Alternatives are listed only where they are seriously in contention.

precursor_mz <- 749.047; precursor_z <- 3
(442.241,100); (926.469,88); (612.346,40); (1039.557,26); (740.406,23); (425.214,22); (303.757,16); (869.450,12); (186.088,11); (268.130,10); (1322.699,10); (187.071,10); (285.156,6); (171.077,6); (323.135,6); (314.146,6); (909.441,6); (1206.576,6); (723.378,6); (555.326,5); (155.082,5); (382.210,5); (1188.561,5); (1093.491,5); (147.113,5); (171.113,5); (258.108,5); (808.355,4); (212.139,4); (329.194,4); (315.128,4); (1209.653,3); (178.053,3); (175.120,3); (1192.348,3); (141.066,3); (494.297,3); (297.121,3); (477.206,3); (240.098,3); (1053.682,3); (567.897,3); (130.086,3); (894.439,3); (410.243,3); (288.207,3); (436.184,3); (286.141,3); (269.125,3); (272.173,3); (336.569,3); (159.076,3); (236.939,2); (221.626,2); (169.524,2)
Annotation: 175.120 = y1 +R; 272.173 = y2 +P; 329.194 = y3 +G; 442.241 = y4 +P(+15.99); 221.626 = y4^2; 555.326 = y5 +I; 612.346 = y6 +G; 740.406 = y7 +Q; 869.450 = y8 +E; 926.469 = y9 +G; 1039.557 = y10 +I; 1209.653 = y12 +GL; 1322.699 = y13 +P(+15.99); 314.146 = b4; 1093.491 = b13; 1206.576 = b14 +L; 425.214 = y4-17; 723.378 = y7-17; 909.441 = y9-17; 240.098 = b3-17; 297.121 = b4-17; 808.355 = b10-18; 1188.561 = b14-18; 141.066 = int(TG-18); 155.082 = int(GP); 159.076 = int(TG); 171.077 = int(P(+15.99)G); 171.113 = int(GL); 186.088 = int(QG); 187.071 = int(GE); 258.108 = int(EQ); 268.130 = int(GPP(+15.99)); 315.128 = int(GEQ); 494.297 = int(PP(+15.99)GLI)
Likeliest peptide: GAQGPP(+15.99)GSTGPP(+15.99)GLIGEQGIP(+15.99)GPR (0.70); something unlisted (0.30)
Measured neutral mass: 2244.119 Da

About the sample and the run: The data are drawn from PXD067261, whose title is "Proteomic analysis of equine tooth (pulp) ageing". The sample is from Equus caballus. nanoLC C18 90-min gradient, Q Exactive HF data-dependent top-16 HCD, label-free quantification. Experimental condition: material: dental pulp of cheek tooth; extract: guanidine hydrochloride extract. Digested with trypsin. Instrument | Q Exactive HF.